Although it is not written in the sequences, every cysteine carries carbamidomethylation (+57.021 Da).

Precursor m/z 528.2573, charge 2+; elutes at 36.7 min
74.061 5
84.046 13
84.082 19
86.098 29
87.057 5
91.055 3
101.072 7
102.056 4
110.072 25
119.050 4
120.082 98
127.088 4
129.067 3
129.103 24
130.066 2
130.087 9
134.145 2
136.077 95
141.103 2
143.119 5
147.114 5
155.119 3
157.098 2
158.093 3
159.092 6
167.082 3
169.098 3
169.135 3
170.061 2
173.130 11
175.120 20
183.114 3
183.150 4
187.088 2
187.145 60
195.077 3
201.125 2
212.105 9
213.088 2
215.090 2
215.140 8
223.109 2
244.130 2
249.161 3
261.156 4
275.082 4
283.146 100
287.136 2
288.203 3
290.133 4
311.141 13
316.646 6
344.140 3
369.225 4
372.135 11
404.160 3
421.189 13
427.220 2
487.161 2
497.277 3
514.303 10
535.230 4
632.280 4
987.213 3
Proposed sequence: FYLPNCNK (near certain)
PTMs: only the fixed ones; Chemical formula: C48H70N12O13S; Monoisotopic mass: 1054.4906 Da; Precursor error: +8.9 ppm; Share of listed intensity explained: 63%; Cleavages seen: 6 of 7; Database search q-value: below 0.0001; Precursor neutral mass: 1054.500 Da
Peak assignments:
* 147.114 = y1
* 261.156 = y2
* 421.189 = y3
* 535.230 = y4
* 632.280 = y5
* 316.646 = y5^2+
* 311.141 = b2
* 129.103 = y1-H2O
* 130.087 = y1-NH3
* 244.130 = y2-NH3
* 404.160 = y3-NH3
* 283.146 = a2
* 212.105 = PN internal
* 275.082 = NC internal
* 372.135 = PNC internal
* 84.082 = imm(K-NH3)
* 86.098 = imm(L/I)
* 87.057 = imm(N)
* 120.082 = imm(F)
* 136.077 = imm(Y)

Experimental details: Organism(s): Homo sapiens. Conditions of this sample: strain: MDA-MB-231; material: conditioned medium (secretome); health: breast cancer; time: 48 h conditioning. The proteins were cleaved with trypsin. Measurements were performed with Q Exactive HF as the instrument.